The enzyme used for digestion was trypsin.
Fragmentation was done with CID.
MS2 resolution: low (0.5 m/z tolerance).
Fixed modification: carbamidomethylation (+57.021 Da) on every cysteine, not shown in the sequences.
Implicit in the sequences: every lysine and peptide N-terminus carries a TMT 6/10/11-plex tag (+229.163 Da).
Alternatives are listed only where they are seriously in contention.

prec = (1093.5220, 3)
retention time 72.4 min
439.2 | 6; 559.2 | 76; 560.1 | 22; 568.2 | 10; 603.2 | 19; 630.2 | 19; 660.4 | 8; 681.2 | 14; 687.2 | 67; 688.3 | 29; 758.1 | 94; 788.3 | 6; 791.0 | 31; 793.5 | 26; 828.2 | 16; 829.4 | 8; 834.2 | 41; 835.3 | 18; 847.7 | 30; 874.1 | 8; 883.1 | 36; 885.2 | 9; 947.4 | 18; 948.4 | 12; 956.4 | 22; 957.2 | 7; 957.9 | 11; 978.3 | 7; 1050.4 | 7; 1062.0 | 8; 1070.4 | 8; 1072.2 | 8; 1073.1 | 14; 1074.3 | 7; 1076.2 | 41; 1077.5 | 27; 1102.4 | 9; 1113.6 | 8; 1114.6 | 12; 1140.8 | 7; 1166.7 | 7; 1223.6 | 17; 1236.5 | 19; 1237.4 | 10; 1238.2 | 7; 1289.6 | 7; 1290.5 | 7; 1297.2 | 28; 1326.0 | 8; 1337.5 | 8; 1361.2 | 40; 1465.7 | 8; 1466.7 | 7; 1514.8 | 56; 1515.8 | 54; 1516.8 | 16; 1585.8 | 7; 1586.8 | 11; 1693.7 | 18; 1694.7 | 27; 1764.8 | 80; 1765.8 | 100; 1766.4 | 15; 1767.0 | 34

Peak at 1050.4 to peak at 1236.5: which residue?
The distance between the peaks is 186.1, which fits the residue mass of tryptophan (W), 186.1.

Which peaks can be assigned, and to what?
y_5 at 559.2 | y_6 +A at 630.2 | y_7 +G at 687.2 | y_8 +F at 834.2 | y_9 +L at 947.4 | y_10 +E at 1076.2 | y_12 +NV at 1289.6 | y_14 +PQ at 1514.8 | y_14++ at 758.1 | y_15 +A at 1585.8 | y_15++ at 793.5 | b_4 at 603.2 | b_6 +GQ at 788.3 | b_8 +M[+15.9949]D at 1050.4 | b_9 +W at 1236.5 | b_10 +T at 1337.5 | b_11 +Q at 1465.7 | b_12++ +D at 791.0 | b_13 +L at 1693.7 | b_14 +A at 1764.8 | b_14++ at 883.1 | b_18++ at 1102.4 | b_20++ +EL at 1223.6 | y_5 isotope at 560.1 | y_7 isotope at 688.3 | y_8 isotope at 835.3 | y_9 isotope at 948.4 | b_9 isotope at 1237.4 | y_12 isotope at 1290.5 | b_11 isotope at 1466.7 | y_14 isotope at 1515.8 | b_14 isotope at 1765.8

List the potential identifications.
GCGVGQM[+15.9949]DWTQDLAPQNVELFGAPSEAR (99%)

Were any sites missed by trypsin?
None present.